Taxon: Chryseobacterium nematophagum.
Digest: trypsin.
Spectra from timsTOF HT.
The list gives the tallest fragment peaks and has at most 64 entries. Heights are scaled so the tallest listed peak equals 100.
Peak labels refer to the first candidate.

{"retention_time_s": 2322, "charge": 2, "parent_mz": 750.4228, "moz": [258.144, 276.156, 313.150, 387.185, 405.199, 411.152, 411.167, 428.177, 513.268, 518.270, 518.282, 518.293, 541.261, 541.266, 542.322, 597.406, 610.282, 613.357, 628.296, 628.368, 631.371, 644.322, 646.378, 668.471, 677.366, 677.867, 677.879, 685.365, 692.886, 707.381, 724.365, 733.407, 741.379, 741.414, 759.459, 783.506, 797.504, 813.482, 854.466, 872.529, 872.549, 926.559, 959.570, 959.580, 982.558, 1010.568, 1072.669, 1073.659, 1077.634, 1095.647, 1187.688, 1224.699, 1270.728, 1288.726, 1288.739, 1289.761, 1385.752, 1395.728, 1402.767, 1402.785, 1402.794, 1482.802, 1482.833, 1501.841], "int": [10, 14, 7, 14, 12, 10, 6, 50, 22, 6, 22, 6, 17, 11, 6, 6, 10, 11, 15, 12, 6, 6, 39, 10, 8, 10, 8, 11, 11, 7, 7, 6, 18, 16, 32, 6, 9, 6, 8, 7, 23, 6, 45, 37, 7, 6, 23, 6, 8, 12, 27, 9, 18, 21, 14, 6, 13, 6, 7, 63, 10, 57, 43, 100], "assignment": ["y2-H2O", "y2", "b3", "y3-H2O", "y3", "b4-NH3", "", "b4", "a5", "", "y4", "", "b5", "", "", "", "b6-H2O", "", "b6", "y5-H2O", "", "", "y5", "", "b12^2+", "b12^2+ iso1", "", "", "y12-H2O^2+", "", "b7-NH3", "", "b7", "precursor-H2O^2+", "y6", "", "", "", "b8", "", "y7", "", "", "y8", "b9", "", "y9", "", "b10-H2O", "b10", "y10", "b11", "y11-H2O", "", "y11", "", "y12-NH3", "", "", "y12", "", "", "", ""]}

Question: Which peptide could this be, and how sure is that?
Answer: PNTDISLLKIEEK, confident

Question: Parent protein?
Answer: PDZ domain-containing protein (D1631_01575, A0A3M7TCH8), residues 166 to 178; number of other genes with the same peptide: 1.

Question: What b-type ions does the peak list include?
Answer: b3, b4, b5, b6, b7, b8, b9, b10, b11 and b12.

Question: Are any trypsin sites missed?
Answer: Yes: after K9 (1 in all).

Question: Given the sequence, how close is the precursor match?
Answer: Calculation gives m/z 750.4194, hence an error of +4.5 ppm.